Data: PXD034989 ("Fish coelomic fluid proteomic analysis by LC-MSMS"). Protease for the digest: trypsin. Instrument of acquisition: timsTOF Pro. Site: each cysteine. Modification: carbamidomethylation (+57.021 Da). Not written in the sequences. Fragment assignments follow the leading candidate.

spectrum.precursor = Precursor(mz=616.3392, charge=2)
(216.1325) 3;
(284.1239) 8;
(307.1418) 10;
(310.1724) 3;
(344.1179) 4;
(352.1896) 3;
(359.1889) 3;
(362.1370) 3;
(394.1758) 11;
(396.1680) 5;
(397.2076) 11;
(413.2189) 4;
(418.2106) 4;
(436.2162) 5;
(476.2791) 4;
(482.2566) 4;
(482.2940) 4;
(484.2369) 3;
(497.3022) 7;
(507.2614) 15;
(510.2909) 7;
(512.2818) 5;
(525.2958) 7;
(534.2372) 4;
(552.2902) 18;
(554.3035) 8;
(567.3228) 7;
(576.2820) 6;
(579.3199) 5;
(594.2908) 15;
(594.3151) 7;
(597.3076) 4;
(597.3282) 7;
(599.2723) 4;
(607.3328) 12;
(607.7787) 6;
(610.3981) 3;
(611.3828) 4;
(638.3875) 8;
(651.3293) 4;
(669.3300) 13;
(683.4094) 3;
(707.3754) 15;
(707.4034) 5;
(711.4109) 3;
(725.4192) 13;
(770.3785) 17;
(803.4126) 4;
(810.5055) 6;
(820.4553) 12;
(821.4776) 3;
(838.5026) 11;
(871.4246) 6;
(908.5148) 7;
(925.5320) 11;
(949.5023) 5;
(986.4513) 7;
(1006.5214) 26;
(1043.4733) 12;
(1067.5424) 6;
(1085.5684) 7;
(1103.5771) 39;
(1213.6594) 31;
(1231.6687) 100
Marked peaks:
y2+ +CK: 307.1418
y3+ +S: 394.1758
y4+ +L: 507.2614
y5+ +S: 594.2908
y6+ +L: 707.3754
y7+ +L: 820.4553
y8+ +E: 949.5023
y9+ +G: 1006.5214
y10+ +P: 1103.5771
y10++: 552.2902
b6+: 638.3875
b7+ +S: 725.4192
b8+ +L: 838.5026
b9+ +S: 925.5320
b10+ +C: 1085.5684
y5-H2O+: 576.2820
b7-H2O+: 707.4034
b8-NH3+: 821.4776
b9-NH3+: 908.5148
a8+: 810.5055
precursor-H2O++: 607.3328
precursor+: 1231.6687
int(PGE): 284.1239
int(PGEL): 397.2076
int(PGELL): 510.2909
int(PGELLS): 597.3282
ID: KPGELLSLSCK
Match confidence: 99%
Modified residues: only the fixed ones
Calculated monoisotopic mass: 1230.6642 Da
Cleavages seen: 10 of 10
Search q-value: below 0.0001
Source protein: Ig-like domain-containing protein (GSONMT00024947001, A0A060YA85)
Residues: 33-43